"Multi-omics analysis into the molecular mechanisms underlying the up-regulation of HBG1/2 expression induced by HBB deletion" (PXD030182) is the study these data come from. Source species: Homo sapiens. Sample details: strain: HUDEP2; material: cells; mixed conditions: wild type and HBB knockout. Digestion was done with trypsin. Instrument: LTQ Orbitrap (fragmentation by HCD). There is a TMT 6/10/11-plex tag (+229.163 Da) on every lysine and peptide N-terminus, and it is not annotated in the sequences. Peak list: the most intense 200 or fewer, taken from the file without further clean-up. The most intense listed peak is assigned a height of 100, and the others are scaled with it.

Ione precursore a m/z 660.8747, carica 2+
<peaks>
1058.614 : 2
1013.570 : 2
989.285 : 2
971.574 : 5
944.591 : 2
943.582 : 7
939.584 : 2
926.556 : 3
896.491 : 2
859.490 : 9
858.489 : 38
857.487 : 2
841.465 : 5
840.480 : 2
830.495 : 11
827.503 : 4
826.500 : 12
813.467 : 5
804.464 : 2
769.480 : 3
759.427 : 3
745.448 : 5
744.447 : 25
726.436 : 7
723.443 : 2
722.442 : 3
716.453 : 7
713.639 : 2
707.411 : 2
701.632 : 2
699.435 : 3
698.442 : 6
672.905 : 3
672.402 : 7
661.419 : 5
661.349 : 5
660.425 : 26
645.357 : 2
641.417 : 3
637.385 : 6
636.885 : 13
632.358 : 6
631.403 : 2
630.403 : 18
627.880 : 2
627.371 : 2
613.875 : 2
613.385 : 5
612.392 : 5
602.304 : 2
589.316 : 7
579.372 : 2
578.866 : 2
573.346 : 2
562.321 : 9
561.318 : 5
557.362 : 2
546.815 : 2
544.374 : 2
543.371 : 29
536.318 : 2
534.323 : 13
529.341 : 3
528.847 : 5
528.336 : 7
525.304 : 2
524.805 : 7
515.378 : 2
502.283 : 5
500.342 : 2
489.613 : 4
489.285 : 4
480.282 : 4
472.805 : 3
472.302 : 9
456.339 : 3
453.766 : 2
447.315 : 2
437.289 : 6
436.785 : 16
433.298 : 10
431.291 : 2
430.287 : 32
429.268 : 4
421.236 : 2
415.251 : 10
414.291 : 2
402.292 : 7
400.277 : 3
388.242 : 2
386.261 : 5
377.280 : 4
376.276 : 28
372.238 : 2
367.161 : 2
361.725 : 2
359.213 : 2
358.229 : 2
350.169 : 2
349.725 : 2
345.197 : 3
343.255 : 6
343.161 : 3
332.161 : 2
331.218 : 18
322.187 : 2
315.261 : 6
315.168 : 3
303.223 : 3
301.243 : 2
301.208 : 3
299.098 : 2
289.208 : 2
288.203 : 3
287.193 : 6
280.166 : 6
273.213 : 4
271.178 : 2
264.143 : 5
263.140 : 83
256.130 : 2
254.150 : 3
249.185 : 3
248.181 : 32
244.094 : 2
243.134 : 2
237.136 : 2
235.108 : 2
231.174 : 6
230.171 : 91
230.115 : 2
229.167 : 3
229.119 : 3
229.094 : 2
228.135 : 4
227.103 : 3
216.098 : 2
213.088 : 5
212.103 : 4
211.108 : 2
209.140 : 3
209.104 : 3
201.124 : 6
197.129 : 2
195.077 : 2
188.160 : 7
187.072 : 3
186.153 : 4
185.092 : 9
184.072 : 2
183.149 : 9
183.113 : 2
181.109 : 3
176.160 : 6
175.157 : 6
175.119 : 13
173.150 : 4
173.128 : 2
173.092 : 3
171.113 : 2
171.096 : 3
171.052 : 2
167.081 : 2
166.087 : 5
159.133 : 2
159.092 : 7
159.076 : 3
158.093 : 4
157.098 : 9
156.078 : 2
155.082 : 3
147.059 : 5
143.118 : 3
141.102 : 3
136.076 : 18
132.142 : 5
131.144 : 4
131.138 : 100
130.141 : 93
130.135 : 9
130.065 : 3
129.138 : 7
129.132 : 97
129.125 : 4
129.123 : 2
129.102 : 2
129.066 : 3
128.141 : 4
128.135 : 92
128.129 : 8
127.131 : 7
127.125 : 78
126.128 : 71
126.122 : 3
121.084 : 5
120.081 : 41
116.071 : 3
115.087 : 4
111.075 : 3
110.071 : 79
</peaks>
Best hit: TVLSNNLSPF - 99%
Modifications: only the fixed ones | Chemical formula: C57[13C]4H98N13[15N]O18 | Calculated mass: 1319.7288 Da | Error: +4.6 ppm | Matched intensity: 59% | Organism: Homo sapiens | Precursor neutral mass: 1319.735 Da | Cleavage: one end was not made by the enzyme | Stretches of unproven order: none
Ions assigned: Imm-F = 120.081, Imm-F 13C = 121.084, reporter = 126.122, reporter = 126.128, reporter = 127.125, reporter = 127.131, reporter = 128.129, reporter = 128.135, reporter = 128.141, reporter = 129.125, reporter = 129.132, reporter = 129.138, reporter = 130.135, reporter = 130.141, reporter = 131.138, reporter = 131.144, reporter 13C = 132.142, y1 = 166.087, tag ion = 230.171, tag ion 13C = 231.174, y2 = 263.140, y2 13C = 264.143, a1 = 303.223, int LSN = 315.168, b1 = 331.218, y3-H2O = 332.161, y3 = 350.169, a2 = 402.292, b2 = 430.287, b2 13C = 431.291, a3 = 515.378, b3 = 543.371, b3 13C = 544.374, b4-H2O = 612.392, b4 = 630.403, b4 13C = 631.403, a5 = 716.453, b5-H2O = 726.436, b5 = 744.447, b5 13C = 745.448, a6 = 830.495, b6-H2O = 840.480, b6-NH3 = 841.465, b6 = 858.489, b6 13C = 859.490, a7 = 943.582, a7 13C = 944.591, b7 = 971.574, b8 = 1058.614